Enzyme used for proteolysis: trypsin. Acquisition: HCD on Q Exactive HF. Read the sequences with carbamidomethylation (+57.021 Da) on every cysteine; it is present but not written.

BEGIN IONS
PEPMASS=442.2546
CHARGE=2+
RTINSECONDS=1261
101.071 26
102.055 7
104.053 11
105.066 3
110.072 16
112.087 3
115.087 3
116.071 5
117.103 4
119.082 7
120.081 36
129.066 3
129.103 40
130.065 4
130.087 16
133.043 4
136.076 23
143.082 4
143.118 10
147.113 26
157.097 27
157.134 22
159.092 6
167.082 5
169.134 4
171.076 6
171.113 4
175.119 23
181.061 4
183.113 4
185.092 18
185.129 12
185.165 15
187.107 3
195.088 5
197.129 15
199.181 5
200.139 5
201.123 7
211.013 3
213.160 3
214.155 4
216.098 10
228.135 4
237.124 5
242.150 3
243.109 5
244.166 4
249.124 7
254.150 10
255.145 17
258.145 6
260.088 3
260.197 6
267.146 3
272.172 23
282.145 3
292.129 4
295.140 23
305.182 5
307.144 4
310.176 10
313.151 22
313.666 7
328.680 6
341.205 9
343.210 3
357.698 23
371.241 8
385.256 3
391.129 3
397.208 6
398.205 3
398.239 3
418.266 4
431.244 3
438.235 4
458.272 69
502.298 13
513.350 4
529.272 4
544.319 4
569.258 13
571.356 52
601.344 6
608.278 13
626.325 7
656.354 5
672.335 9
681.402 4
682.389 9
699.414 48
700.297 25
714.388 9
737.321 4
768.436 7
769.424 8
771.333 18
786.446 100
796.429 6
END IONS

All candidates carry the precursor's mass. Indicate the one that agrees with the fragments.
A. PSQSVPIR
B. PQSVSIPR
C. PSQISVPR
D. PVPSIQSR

Candidate C, PSQISVPR.

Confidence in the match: 0.99
What each peak is:
101.071	immonium Q
112.087	immonium R-NH3
157.097	a2+
167.082	b2-H2O+
169.134	internal VP-CO
175.119	y1+
183.113	internal IS-H2O
185.092	b2+
187.107	internal SV
197.129	internal VP
201.123	internal IS
214.155	internal QI-CO
216.098	internal SQ
242.150	internal QI
255.145	y2-NH3+
272.172	y2+
295.140	b3-H2O+
313.151	b3+
341.205	y6-H2O++
371.241	y3+
458.272	y4+
571.356	y5+
681.402	y6-H2O+
682.389	y6-NH3+
699.414	y6+
768.436	y7-H2O+
769.424	y7-NH3+
786.446	y7+